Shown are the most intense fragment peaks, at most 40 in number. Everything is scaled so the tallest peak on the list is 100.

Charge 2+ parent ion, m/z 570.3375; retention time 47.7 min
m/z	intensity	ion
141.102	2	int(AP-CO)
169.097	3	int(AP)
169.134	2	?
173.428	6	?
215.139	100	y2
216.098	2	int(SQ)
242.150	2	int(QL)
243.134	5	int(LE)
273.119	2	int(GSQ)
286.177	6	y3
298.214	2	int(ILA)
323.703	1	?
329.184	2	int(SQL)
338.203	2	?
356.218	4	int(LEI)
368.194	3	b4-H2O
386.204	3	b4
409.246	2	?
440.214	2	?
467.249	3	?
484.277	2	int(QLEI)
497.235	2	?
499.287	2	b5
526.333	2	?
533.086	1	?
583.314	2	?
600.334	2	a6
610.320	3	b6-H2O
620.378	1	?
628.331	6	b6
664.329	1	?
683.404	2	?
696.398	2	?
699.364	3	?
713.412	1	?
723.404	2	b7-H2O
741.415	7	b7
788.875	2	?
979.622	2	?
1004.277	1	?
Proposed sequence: LGSQLEILAPV
Estimated confidence: 0.99
Formula: C52H90N12O16
Theoretical neutral mass: 1138.6598 Da
Error: +0.6 ppm
Explained intensity: 79%
Measured neutral mass: 1138.660 Da
Residues the ladder does not order: L1-Q4, P10-V11

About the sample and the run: Cleavage enzyme: trypsin. Instrument: Orbitrap Fusion, HCD.